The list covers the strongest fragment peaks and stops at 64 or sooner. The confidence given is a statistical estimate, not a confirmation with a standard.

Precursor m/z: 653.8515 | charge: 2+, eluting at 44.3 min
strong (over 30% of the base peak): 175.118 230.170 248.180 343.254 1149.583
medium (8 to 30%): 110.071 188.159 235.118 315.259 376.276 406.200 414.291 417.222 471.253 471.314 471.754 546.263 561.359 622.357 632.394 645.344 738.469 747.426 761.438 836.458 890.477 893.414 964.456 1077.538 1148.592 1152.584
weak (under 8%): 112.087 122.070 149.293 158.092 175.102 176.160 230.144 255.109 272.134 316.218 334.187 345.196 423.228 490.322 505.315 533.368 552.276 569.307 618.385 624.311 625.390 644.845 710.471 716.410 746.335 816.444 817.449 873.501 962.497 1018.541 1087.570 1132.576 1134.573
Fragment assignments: 112.087 [immonium R-17] | 158.092 [y1-17] | 175.118 [y1] | 230.170 [whole tag] | 272.134 [y2-17] | 315.259 [a1] | 343.254 [b1] | 414.291 [b2] | 417.222 [y3] | 533.368 [a3] | 546.263 [y4] | 561.359 [b3] | 632.394 [b4] | 644.845 [p-18(2+)] | 645.344 [p-17(2+)] | 746.335 [y6] | 761.438 [b5] | 890.477 [b6] | 893.414 [y7] | 964.456 [y8] | 1018.541 [b7] | 1132.576 [b8]
What it could be: {"[+229.1629]-LAFAEEQNR": 0.99}
Calculated mass: 1305.6880 Da
Mass error: +0.3 ppm
Intensity explained: 50%
Cleavages seen: 8 of 8
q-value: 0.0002
From protein: LEK1 (Cenpf, Q155P7)
Location: 1095-1103
Species: Mus musculus

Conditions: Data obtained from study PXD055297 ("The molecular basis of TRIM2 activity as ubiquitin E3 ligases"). Species in the dataset: Homo sapiens and Mus musculus. Sample details: method: TMT isobaric labelling, high pH reversed-phase fractionation, nanoLC-MS/MS DDA; fraction: fraction 10. Protein cleavage by trypsin. Fragmentation | HCD.